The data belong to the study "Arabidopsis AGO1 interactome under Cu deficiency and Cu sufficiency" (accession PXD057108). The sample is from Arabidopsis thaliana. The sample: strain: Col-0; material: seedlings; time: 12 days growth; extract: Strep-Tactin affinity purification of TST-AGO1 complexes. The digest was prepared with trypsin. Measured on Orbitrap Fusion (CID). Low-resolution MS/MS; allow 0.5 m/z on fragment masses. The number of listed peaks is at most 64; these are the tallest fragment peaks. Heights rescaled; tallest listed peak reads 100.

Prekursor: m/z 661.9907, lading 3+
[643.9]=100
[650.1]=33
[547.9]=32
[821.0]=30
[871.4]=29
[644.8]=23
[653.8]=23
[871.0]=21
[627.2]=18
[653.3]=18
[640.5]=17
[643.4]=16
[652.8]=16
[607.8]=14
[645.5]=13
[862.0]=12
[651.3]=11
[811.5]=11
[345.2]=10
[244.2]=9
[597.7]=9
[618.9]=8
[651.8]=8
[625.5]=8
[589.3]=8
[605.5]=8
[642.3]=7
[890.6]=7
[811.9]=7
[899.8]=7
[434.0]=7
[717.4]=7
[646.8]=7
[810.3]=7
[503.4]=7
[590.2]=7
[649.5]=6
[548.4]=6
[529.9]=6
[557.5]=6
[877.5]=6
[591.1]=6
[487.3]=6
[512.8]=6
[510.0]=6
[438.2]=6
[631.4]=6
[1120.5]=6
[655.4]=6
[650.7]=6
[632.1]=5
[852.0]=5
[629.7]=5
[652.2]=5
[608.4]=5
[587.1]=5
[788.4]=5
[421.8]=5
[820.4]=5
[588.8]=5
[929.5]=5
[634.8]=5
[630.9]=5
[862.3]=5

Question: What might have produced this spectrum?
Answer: SVDGKISDASFSEASSATPK (99%)

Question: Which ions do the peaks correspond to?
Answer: 244.2 [y2] | 345.2 [y3] | 503.4 [y5] | 877.5 [y9] | 512.8 [y10 2+] | 649.5 [y13 2+] | 487.3 [b5] | 597.7 [b12 2+] | 820.4 [b17 2+] | 871.4 [b18 2+] | 643.4 [y7-H2O] | 640.5 [y13-H2O 2+] | 653.3 [b13-H2O 2+] | 811.5 [b17-H2O 2+] | 862.0 [b18-H2O 2+]